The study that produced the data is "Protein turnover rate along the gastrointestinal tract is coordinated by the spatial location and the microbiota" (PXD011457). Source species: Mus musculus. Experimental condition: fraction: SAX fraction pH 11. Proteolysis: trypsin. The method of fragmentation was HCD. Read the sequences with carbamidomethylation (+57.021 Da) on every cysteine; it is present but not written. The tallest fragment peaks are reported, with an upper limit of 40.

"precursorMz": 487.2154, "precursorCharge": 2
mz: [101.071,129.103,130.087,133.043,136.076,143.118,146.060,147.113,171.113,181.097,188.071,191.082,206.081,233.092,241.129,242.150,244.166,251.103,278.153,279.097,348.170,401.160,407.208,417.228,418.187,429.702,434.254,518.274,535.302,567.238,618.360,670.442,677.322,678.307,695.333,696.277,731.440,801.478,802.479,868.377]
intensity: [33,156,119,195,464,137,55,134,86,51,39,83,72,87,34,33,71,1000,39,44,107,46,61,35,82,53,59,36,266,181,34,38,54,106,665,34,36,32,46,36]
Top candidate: DYCTRMK
Posterior probability: 0.99
Mods: only the fixed ones; Precursor mass error: +0.5 ppm; Backbone bonds with an ion: 6 of 6; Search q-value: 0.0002; Organism: Mus musculus; Residues whose order the peaks leave open: none
Labelled peaks: y1 at 147.11 | y2 at 278.15 | y3 at 434.25 | y4 at 535.30 | y5 at 695.33 | y5²⁺ at 348.17 | y6²⁺ at 429.70 | b2 at 279.10 | b5 at 696.28 | y1-H2O at 129.10 | y1-NH3 at 130.09 | y3-NH3 at 417.23 | y4-NH3 at 518.27 | y5-H2O at 677.32 | y5-NH3 at 678.31 | a2 at 251.10 | internal-CTR at 418.19 | immonium C(cam) at 133.04 | immonium Y at 136.08